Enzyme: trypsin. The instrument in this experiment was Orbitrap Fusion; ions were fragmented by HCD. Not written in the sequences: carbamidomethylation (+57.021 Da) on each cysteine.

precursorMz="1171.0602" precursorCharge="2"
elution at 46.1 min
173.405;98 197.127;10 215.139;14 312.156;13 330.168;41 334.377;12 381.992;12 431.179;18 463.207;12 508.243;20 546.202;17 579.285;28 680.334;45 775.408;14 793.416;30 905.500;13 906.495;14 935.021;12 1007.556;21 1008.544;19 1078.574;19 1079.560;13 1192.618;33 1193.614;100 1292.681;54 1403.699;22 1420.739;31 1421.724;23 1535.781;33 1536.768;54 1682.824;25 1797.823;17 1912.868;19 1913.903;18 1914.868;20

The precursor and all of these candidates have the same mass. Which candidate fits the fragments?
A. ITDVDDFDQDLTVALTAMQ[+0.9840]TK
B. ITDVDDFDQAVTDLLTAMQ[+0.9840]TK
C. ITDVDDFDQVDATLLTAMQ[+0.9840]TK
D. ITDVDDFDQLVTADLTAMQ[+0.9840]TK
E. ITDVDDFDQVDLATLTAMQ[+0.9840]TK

Option C, ITDVDDFDQVDATLLTAMQ[+0.9840]TK. In terms of matched b and y ions, the counts are 12 for A, 13 for B, 16 for C, 12 for D and 14 for E.

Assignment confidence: highly likely, 95%
Ions assigned: b2-H2O 197.13, b2 215.14, b3-H2O 312.16, b3 330.17, int TDVD 431.18, y4 508.24, y5 579.29, y6 680.33, y7-H2O 775.41, y7 793.42, y8 906.50, y9 1007.56, y10 1078.57, y11 1193.61, y12 1292.68, y13-NH3 1403.70, y13 1420.74, y14 1535.78, y15 1682.82, y16 1797.82, y17 1912.87